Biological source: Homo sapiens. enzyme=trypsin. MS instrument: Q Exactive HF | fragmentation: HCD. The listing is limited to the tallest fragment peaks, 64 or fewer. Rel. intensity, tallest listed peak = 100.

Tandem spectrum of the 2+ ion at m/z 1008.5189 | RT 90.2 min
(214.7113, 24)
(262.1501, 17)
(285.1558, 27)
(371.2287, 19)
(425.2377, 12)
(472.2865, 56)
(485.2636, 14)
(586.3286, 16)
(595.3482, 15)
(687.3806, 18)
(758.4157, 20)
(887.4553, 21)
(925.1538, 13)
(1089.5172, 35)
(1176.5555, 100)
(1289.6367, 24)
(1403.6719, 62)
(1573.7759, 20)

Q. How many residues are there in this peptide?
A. 18 amino acid residues.

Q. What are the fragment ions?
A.
262.1501 → y2
472.2865 → y4
586.3286 → y5
687.3806 → y6
758.4157 → y7
887.4553 → y8
1089.5172 → y10
1176.5555 → y11
1289.6367 → y12
1403.6719 → y13
1573.7759 → y14
425.2377 → b4-H2O
595.3482 → b5-H2O
285.1558 → int. K[+42.0106]N
371.2287 → int. SLK[+42.0106]

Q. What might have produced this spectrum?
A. EISLK[+42.0106]NLSSDEATNPISR
Probability: 99%